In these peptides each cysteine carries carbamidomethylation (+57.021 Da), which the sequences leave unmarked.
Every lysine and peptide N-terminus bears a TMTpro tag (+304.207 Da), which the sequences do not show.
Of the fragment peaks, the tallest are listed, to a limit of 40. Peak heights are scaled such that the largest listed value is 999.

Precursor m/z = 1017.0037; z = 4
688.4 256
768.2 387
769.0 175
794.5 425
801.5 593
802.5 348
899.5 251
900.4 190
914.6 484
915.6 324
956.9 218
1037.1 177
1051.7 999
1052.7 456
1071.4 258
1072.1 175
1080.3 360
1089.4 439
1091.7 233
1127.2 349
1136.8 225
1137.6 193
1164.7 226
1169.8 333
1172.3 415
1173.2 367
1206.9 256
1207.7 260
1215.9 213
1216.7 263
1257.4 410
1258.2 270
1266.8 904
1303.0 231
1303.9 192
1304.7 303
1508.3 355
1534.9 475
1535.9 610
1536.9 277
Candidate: TVSSDGCSTPSREEGGCSLASTPATTLHLLQLSGQR
Match confidence: good, 90%
Theoretical neutral mass: 4063.9864 Da; Precursor mass error: -0.2 ppm; Intensity explained: 46%; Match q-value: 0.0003; Protein: TP53-binding protein 1 (TP53BP1, Q12888); Precursor neutral mass: 4063.986 Da; Residues the ladder does not order: T1-D5, G6-E14, G15-S18, P23-T26, Q31-R36
Peak identities: 688.4: y6, 801.5: y7, 914.6: y8, 1051.7: y9, 1164.7: y10, 1534.9: y14, 768.2: y14++, 794.5: b5, 899.5: b14++, 1080.3: b18++, 1136.8: b19++, 1172.3: b20++, 1215.9: b21++, 802.5: y7 isotope, 915.6: y8 isotope, 1052.7: y9 isotope

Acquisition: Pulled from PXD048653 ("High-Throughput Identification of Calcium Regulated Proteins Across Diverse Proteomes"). Organism: Homo sapiens. Proteome integral solubility alteration (PISA) thermal stability assays were used to find proteins whose thermostability changes with calcium, across human cell lysate, yeast lysate and mouse mitochondria. In these runs, HEK293T lysates treated with EGTA, calcium, magnesium or calcium plus magnesium were heated over a 42-62 °C gradient, and the soluble fractions were TMTpro-multiplexed and fractionated. Recorded for this sample: strain: HEK293T; material: cell lysate, soluble fraction after heating; treatment: thermal gradient 42-62 °C (PISA); fraction: 3. Digested with trypsin. The spectra come from Orbitrap Eclipse, and fragmentation was by CID. The fragment scans are low resolution (about ±0.5 m/z).